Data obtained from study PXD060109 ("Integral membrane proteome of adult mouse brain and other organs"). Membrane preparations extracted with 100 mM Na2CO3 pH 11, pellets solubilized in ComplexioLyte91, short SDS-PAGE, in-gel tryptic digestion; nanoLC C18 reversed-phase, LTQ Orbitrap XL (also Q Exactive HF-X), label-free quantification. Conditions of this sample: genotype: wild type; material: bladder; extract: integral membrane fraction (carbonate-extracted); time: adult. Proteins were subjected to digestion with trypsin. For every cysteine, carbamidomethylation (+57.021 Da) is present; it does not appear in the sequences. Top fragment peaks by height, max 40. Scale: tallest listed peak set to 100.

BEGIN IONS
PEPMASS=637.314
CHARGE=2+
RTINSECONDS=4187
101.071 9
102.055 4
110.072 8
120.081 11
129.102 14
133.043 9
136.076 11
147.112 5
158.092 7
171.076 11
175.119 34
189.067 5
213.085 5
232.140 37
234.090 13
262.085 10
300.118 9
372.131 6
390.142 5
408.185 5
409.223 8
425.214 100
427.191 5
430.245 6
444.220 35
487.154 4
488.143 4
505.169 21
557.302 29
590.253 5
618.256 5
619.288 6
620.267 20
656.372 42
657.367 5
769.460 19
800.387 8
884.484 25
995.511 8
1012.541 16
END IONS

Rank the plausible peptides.
CTQDIVLPDGR (high)

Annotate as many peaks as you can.
175.119 = y1+; 232.140 = y2+; 444.220 = y4+; 557.302 = y5+; 656.372 = y6+; 769.460 = y7+; 884.484 = y8+; 1012.541 = y9+; 262.085 = b2+; 390.142 = b3+; 505.169 = b4+; 618.256 = b5+; 158.092 = y1-NH3+; 427.191 = y4-NH3+; 995.511 = y9-NH3+; 372.131 = b3-H2O+; 488.143 = b4-NH3+; 133.043 = a1+; 234.090 = a2+; 213.085 = int(PD); 101.071 = imm. Q

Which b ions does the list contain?
b2, b3, b4 and b5.

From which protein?
Cytochrome P450 4F3 (Cyp4f3, Q99N16), residues 402 to 412; number of other genes with the same peptide: 1.